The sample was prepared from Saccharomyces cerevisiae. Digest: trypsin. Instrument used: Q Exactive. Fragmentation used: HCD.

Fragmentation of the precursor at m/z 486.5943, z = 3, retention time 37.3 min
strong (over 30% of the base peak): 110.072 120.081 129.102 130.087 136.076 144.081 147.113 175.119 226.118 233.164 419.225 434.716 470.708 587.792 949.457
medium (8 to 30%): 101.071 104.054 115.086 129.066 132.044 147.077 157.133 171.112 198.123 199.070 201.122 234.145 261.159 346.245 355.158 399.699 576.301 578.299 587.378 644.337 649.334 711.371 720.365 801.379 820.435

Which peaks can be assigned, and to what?
y1 147.113, y3 346.245, y5 576.301, y7 820.435, y8 949.457, y10^2+ 587.792, y11^2+ 644.337, b2 171.112, y1-H2O 129.102, y1-NH3 130.087, immonium Q 101.071, immonium M 104.054

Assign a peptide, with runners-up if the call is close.
IGIPQEMIDDAKK - 99%

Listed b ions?
b2.

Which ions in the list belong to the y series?
y1, y3, y5, y7, y8, y10 and y11.

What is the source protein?
Retrograde regulation protein 2 (RTG2, P32608), residues 219 to 231.